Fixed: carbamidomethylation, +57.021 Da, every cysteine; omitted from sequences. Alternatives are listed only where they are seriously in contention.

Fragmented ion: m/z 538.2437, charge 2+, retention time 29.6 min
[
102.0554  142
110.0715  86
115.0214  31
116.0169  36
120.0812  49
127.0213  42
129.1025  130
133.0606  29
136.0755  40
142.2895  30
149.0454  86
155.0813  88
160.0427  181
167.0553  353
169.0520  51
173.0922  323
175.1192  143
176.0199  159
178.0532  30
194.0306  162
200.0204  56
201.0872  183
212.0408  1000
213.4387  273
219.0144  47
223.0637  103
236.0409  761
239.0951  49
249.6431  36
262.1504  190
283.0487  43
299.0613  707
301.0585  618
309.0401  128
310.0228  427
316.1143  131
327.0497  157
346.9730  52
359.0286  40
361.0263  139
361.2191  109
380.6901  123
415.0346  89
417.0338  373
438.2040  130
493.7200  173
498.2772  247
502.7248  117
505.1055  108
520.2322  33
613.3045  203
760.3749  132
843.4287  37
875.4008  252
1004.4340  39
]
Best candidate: AEDFDHVSR
Confidence: 99%
Modified residues: none
Elemental formula: C45H66N14O17
Calculated monoisotopic mass: 1074.4730 Da
Mass error: -0.2 ppm
Explained intensity: 30%
Backbone bonds with an ion: 8 of 8
Protein's organism: Mus musculus
Residues whose order the peaks leave open: none
Peaks accounted for: 102.0554 immonium E; 110.0715 immonium H; 120.0812 immonium F; 173.0922 a(2); 175.1192 y(1); 201.0872 b(2); 249.6431 y(4)(2+); 262.1504 y(2); 316.1143 b(3); 361.2191 y(3); 380.6901 y(6)(2+); 438.2040 y(7)(2+); 493.7200 y(8)-H2O(2+); 498.2772 y(4); 502.7248 y(8)(2+); 613.3045 y(5); 760.3749 y(6); 875.4008 y(7); 1004.4340 y(8)

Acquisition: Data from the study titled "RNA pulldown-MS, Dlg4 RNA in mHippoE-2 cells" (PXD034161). Sample organism: Mus musculus. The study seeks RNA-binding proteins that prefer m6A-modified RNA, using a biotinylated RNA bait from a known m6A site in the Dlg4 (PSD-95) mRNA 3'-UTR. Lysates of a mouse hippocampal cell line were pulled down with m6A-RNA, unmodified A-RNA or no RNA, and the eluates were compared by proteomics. Sample details: strain: mHippoE-2; material: hippocampal cell line lysate; extract: RNA pulldown, streptavidin-agarose, biotin elution. Protein digestion was performed with trypsin. The instrument was Q Exactive HF.